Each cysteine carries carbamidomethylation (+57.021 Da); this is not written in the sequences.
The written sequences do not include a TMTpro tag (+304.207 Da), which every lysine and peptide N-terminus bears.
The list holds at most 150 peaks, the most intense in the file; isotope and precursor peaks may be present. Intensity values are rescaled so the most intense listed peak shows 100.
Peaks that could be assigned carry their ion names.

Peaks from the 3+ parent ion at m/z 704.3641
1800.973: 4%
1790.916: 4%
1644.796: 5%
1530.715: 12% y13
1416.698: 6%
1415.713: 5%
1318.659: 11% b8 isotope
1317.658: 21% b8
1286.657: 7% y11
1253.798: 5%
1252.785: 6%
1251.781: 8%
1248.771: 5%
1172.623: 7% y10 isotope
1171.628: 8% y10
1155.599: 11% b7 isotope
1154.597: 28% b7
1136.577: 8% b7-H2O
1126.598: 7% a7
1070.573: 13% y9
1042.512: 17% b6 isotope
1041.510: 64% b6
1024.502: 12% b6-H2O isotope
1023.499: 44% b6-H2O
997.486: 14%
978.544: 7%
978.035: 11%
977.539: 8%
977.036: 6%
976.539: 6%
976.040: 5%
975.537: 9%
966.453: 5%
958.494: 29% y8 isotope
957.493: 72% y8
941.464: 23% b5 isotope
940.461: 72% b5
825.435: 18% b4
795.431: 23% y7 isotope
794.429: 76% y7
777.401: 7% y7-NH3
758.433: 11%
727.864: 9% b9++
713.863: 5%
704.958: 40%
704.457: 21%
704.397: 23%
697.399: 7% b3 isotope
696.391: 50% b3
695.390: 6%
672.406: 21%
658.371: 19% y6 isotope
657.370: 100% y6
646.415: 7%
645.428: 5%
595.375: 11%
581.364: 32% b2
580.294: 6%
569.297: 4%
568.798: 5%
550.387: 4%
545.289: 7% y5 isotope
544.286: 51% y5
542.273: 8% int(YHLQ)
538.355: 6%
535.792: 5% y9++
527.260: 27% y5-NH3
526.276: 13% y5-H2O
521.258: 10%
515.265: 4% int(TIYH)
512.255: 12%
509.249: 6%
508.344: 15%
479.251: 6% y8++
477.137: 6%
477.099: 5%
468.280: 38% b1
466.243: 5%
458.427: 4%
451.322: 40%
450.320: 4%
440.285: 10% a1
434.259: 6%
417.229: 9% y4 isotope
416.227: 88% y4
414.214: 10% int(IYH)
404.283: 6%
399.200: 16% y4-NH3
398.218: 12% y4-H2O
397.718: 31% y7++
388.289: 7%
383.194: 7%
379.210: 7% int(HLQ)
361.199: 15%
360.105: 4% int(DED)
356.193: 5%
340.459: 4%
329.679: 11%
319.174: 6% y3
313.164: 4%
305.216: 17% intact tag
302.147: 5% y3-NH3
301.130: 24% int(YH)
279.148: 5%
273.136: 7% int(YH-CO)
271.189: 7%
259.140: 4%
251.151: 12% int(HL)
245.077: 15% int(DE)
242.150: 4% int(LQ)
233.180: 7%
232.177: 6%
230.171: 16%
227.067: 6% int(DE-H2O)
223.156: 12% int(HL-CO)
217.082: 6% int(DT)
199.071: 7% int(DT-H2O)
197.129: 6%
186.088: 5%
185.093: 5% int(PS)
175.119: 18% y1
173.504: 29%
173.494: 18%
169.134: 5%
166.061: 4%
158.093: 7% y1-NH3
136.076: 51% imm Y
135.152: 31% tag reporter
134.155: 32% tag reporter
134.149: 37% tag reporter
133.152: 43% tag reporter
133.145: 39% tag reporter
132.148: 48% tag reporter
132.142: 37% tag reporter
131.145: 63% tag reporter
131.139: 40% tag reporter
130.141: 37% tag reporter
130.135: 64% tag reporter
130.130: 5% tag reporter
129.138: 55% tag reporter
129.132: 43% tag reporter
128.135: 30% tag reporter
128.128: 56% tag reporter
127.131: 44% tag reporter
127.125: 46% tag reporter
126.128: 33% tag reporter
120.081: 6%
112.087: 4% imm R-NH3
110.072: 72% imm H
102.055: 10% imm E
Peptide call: YLDEDTIYHLQPSGR 99%
Elemental formula: C88[13C]7H144N22[15N]2O30; Theoretical neutral mass: 2110.0656 Da; Precursor mass error: +2.3 ppm; Backbone bonds with an ion: 13 of 14; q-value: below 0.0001; Source protein: S-adenosylmethionine synthase isoform type-2 (Mat2a, Q3THS6); Residues: 235-249; Order not shown by the fragments: S13-G14

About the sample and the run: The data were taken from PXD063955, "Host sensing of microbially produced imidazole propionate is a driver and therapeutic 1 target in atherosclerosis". Origin (species): Mus musculus. Protease used: trypsin. Instrument: Orbitrap Fusion (fragmentation by HCD).